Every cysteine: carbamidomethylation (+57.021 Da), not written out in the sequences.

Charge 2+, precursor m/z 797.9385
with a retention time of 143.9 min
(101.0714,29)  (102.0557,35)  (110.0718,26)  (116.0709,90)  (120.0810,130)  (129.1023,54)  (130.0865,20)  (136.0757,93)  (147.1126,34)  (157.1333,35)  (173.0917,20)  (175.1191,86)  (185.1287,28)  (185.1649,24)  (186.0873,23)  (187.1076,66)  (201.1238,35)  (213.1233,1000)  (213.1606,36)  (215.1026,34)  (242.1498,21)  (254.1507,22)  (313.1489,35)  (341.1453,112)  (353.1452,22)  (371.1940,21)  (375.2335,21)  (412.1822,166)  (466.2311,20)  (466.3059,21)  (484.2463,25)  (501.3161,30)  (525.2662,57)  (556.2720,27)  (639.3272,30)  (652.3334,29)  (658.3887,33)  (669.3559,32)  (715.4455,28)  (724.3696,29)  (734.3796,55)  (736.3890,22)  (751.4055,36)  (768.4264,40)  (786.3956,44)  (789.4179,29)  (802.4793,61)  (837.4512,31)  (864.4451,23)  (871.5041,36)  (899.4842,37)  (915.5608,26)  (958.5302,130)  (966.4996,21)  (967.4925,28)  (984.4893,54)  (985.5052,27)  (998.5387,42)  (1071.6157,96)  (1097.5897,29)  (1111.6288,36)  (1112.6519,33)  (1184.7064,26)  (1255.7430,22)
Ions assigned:
ion	m/z
y_1 +P	116.0709
y_2 +P	213.1233
b_2 +AN	186.0873
b_5 +LQE	556.2720
b_6 +L	669.3559
b_7 +V	768.4264
b_10 +SEL	1097.5897
b_6-NH3	652.3334
b_7-NH3	751.4055
b_8-H2O	837.4512
precursor-NH3++	789.4179
int(LQE)	371.1940
imm Q	101.0714
imm E	102.0557
Possible sequences:
#1 ANLQELVSELVSVPP	99%
Modified residues: none
Formula: C71H119N17O24
Share of listed intensity explained: 40%
Cleavages seen: 7 of 14
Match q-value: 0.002
Protein: Solute carrier family 41 member 3 (Slc41a3, Q921R8)
Organism: Mus musculus
Neutral mass: 1593.862 Da
Residues whose order the peaks leave open: A1-N2, L3-E5, S8-L10, V11-V13

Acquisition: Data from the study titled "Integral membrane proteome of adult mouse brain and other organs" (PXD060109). Taxon: Mus musculus. Sample details: genotype: wild type; material: skeletal muscle; extract: integral membrane fraction (carbonate-extracted); time: adult. Proteins were subjected to digestion with trypsin.